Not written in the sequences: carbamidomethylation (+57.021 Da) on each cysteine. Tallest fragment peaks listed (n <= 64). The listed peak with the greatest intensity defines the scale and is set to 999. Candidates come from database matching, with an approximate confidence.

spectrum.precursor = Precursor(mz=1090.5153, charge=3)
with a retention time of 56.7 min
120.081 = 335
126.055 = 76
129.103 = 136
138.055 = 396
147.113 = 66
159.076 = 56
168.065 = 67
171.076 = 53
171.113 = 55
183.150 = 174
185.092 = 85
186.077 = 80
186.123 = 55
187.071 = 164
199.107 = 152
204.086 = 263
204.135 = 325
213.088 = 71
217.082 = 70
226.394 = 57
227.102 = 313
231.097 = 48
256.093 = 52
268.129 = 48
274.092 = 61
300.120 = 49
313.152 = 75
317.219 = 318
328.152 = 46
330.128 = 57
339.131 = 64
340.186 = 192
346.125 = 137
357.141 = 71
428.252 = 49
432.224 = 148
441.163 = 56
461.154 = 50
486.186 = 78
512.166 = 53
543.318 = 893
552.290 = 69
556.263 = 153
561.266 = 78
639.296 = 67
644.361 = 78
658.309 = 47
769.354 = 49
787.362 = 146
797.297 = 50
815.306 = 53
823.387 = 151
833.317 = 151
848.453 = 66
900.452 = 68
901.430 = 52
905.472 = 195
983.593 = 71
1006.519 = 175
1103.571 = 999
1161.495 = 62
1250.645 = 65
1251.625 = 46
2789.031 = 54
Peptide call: DASTEN(+0.98)DVLTNPISEETTTFPTGGFTPEIGK [fairly high]
Modifications: deamidation on N6
Chemical formula: C141H217N33O56
Mass error: +2.9 ppm
Intensity explained: 70%
Bonds covered: 13 of 30
Protein: Sperm equatorial segment protein 1 (SPESP1, Q6UW49)
Organism: Homo sapiens
Observed mass: 3268.524 Da
Order not fixed by the main ion series: D1-A2, S3-V8, L9-N11, P12-T19, G24-F25, P27-E28
Peaks accounted for: 120.081 [imm(F)]; 129.103 [y1-18]; 147.113 [y1]; 159.076 [a2]; 171.113 [int. IG]; 186.123 [y2-18]; 187.071 [b2]; 199.107 [int. PT]; 204.135 [y2]; 213.088 [int. TE-18]; 217.082 [int. SE]; 227.102 [int. PE]; 231.097 [int. TE]; 256.093 [b3-18]; 313.152 [int. TNP]; 317.219 [y3]; 328.152 [int. TPE]; 330.128 [int. N(+0.98)DV]; 340.186 [int. PEI]; 346.125 [int. TEN(+0.98)]; 357.141 [b4-18]; 428.252 [y4-18]; 461.154 [int. TEN(+0.98)D]; 486.186 [b5-18]; 543.318 [y5]; 552.290 [y11(2+)]; 556.263 [int. PISEE]; 561.266 [int. PTGGFT]; 644.361 [y6]; 815.306 [b8-18]; 833.317 [b8]; 848.453 [y8]; 905.472 [y9]; 1006.519 [y10]; 1103.571 [y11]; 1161.495 [b11]; 1250.645 [y12]

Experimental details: The biological material was derived from Homo sapiens. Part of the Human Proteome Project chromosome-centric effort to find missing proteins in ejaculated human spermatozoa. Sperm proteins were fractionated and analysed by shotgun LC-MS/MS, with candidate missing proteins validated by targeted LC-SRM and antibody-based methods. Sample conditions: material: ejaculated spermatozoa. For these spectra the fragmentation method was HCD.